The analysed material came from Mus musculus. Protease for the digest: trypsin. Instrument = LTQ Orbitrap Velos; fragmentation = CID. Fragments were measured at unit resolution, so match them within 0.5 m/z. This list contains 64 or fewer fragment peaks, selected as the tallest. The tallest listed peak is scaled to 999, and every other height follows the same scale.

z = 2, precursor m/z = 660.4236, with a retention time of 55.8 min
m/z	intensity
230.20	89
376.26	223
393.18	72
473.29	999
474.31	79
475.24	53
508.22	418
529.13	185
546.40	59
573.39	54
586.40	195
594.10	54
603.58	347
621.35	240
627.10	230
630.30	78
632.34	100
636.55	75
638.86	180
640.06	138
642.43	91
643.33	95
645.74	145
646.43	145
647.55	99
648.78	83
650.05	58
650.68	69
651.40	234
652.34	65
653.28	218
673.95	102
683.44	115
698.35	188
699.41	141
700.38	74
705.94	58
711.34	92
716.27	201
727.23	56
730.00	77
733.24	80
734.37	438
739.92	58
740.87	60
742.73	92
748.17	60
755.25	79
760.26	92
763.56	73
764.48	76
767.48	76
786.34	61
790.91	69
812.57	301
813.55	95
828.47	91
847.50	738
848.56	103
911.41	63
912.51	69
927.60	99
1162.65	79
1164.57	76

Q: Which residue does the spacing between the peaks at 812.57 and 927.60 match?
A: A residue mass of 115.03, that of aspartate (D), matches the observed gap of 115.03.

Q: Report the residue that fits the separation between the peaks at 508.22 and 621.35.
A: The spacing of 113.13 matches leucine or isoleucine (L/I), whose residue mass is 113.08.

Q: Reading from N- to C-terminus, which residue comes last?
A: Residue: lysine (K).

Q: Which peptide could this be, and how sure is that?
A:
1. (+229.16)-YDLLIPK(+229.16) (99%)

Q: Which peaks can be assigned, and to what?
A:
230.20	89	?
376.26	223	y1
393.18	72	b1
473.29	999	y2
474.31	79	y2 iso1
475.24	53	?
508.22	418	b2
529.13	185	?
546.40	59	?
573.39	54	?
586.40	195	y3
594.10	54	?
603.58	347	?
621.35	240	b3
627.10	230	?
630.30	78	?
632.34	100	?
636.55	75	?
638.86	180	?
640.06	138	?
642.43	91	?
643.33	95	?
645.74	145	?
646.43	145	?
647.55	99	?
648.78	83	?
650.05	58	?
650.68	69	?
651.40	234	p-18^2
652.34	65	?
653.28	218	?
673.95	102	?
683.44	115	?
698.35	188	?
699.41	141	?
700.38	74	?
705.94	58	?
711.34	92	?
716.27	201	?
727.23	56	?
730.00	77	?
733.24	80	?
734.37	438	b4
739.92	58	?
740.87	60	?
742.73	92	?
748.17	60	?
755.25	79	?
760.26	92	?
763.56	73	?
764.48	76	?
767.48	76	?
786.34	61	?
790.91	69	?
812.57	301	y5
813.55	95	y5 iso1
828.47	91	?
847.50	738	b5
848.56	103	b5 iso1
911.41	63	?
912.51	69	?
927.60	99	y6
1162.65	79	?
1164.57	76	?

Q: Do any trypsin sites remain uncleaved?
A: Missed sites: 0.